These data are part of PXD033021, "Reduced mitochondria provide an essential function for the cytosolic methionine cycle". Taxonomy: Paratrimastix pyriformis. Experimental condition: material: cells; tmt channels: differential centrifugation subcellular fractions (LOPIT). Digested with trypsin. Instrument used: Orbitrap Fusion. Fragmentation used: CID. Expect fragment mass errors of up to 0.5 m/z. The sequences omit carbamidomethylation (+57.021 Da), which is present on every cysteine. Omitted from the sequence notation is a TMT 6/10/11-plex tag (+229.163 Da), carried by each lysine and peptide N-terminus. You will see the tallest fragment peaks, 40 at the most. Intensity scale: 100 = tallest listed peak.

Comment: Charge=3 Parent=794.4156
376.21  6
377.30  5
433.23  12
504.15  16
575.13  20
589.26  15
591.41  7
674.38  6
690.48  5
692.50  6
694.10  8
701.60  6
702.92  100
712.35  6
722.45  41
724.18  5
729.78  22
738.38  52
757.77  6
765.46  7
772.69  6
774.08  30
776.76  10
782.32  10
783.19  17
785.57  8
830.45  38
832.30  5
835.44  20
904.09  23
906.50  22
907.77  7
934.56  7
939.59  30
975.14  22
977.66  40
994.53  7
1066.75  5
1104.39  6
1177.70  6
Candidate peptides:
1) FTLSQQDGANIAAIFAAEER [99%]
Mass error: +1.0 ppm; Intensity explained: 77%; Cleavages seen: 12 of 19; From protein: Profilin (PAPYR_7063, A0ABQ8UHU8); Location: 35-54; Termini: one end was not made by the enzyme; Order taken from the database: T2-L3, S4-Q6, D7-A9, N10-I11
Peak labels: b1 377.30, y3 433.23, y4 504.15, y5 575.13, b9^2 589.26, b3 591.41, b11-18^2 694.10, b11^2 702.92, y6 722.45, b12^2 738.38, b13^2 774.08, b14^2 830.45, y7 835.44, b15^2 904.09, y8 906.50, b6 934.56, b16^2 939.59, b17^2 975.14, y9 977.66, b19^2 1104.39, b9 1177.70